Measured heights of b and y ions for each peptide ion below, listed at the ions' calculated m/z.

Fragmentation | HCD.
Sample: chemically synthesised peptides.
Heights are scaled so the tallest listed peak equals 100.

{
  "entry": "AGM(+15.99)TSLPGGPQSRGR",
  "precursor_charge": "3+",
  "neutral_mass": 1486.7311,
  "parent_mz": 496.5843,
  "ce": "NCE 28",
  "masses": [911.481,708.854,680.344,606.826,577.265,556.302,512.786,464.181,456.244,407.718,379.207,377.149,350.696,276.101,232.140,175.119,129.066],
  "heights": [1,4,5,99,1,58,30,1,100,4,1,3,1,9,1,1,2],
  "ion": ["y9","y14++","y13++","y12++","b6","y11++","y10++","b5","y9++","y8++","y7++","b4","y6++","b3","y2","y1","b2"]
}

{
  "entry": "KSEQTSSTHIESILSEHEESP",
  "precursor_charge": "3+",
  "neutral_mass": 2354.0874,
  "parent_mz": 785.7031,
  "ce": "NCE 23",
  "masses": [1120.519,1077.003,1012.482,714.852,658.310,614.794,550.273,493.731,203.103,116.071],
  "heights": [100,68,26,28,25,39,30,40,56,63],
  "ion": ["b20++","b19++","b18++","b13++","b12++","b11++","b10++","b9++","y2","y1"]
}

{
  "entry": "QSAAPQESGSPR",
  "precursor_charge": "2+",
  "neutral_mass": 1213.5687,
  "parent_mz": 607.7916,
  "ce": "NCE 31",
  "masses": [999.485,928.448,857.411,760.358,632.300,503.257,500.246,464.728,429.209,358.172,287.135,216.098],
  "heights": [14,12,100,10,15,15,7,9,51,14,19,26],
  "ion": ["y10","y9","y8","y7","y6","y5","y10++","y9++","y8++","b4","b3","b2"]
}

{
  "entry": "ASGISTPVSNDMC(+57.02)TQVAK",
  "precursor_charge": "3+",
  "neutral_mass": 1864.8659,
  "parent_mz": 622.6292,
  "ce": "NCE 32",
  "masses": [1252.566,1153.498,1066.466,952.423,837.396,706.355,546.325,445.277,419.202,353.681,329.182,317.218,218.150,216.098,159.076,147.113],
  "heights": [5,20,9,20,31,100,40,10,5,9,13,18,28,9,18,21],
  "ion": ["y11","y10","y9","y8","y7","y6","y5","y4","y7++","y6++","b4","y3","y2","b3","b2","y1"]
}

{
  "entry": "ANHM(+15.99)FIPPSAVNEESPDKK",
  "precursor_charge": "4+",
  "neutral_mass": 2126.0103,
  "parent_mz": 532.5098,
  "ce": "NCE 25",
  "masses": [1116.553,946.448,832.405,730.334,703.362,699.349,650.823,617.250,602.298,602.296,574.320,523.262,487.287,470.182,466.568,434.217,414.197,365.671,316.154,309.129,275.208,147.113],
  "heights": [1,1,1,12,2,100,27,15,2,2,2,4,1,2,32,1,2,5,1,3,4,2],
  "ion": ["y10","y8","y7","b6","y6","y13++","y12++","b5","y16+++","y11++","y5","y9++","y4","b4","y13+++","y12+++","b7++","b6++","y8+++","b5++","y2","y1"]
}

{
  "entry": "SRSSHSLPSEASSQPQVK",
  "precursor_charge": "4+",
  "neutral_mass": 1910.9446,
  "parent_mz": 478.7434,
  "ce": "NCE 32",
  "masses": [773.415,755.379,686.383,642.295,613.792,570.276,556.264,555.263,534.757,471.293,470.236,426.720,378.193,321.651,278.135,246.181,236.150,147.113],
  "heights": [18,90,21,5,5,31,5,13,62,100,32,14,35,21,13,7,15,33],
  "ion": ["y7","b7","y6","b6","b12++","b11++","b16+++","b5","b10++","y4","b9++","b8++","b7++","b6++","b5++","y2","y4++","y1"]
}

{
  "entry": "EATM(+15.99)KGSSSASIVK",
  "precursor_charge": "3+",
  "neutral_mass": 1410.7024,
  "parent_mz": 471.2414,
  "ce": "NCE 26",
  "masses": [963.547,835.452,778.430,691.398,641.837,606.319,604.366,555.795,517.334,482.277,446.297,389.719,361.163,359.265,346.203,302.687,259.171,246.181,223.652,201.087,147.113],
  "heights": [4,10,11,56,17,99,100,52,85,47,76,2,2,13,23,22,7,24,3,11,42],
  "ion": ["y10","y9","y8","y7","y13++","y12++","y6","y11++","y5","y10++","y4","y8++","b7++","y3","y7++","y6++","y5++","y2","y4++","b2","y1"]
}

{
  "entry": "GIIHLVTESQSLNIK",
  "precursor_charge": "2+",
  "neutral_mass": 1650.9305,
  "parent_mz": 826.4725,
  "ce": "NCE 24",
  "masses": [1392.748,1368.748,1231.689,1118.605,1019.537,950.531,918.489,863.499,789.446,741.420,684.878,633.408,574.356,534.340,421.256,374.240,147.113],
  "heights": [27,20,65,100,64,12,34,13,19,57,98,50,15,77,45,16,15],
  "ion": ["b13","y12","y11","y10","y9","b9","y8","b8","y7","y13++","y12++","b6","y5","b5","b4","y3","y1"]
}